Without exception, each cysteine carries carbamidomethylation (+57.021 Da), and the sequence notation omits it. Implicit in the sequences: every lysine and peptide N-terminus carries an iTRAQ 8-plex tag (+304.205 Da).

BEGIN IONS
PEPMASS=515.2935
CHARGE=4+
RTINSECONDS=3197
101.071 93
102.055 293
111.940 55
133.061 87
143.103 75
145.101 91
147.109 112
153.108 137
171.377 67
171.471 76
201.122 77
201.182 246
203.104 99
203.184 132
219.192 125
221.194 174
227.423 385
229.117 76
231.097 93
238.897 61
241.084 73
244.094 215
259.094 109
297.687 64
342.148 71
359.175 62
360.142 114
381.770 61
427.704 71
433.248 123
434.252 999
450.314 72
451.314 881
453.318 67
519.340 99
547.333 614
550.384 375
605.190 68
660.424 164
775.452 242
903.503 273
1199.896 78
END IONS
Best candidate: EILDQFTEEVVK
How sure: 99%
Other possibilities: none close
Modified residues: only the fixed ones
Formula: C79[13C]14H152N20[15N]2O29
Matched intensity: 60%
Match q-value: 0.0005
Residues whose order the peaks leave open: F6-V10
Peak identities:
434.252	b1
451.314	y1
547.333	b2
550.384	y2
102.055	E immonium
903.503	b5
775.452	b4
244.094	internal-DQ
660.424	b3
519.340	a2
101.071	Q immonium
231.097	internal-TE
201.122	internal-LD-CO
229.117	internal-LD

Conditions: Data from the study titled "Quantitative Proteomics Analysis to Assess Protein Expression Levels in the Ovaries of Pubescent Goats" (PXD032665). This sample is of Capra hircus origin. Enzyme: trypsin. Acquisition was done on Q Exactive HF.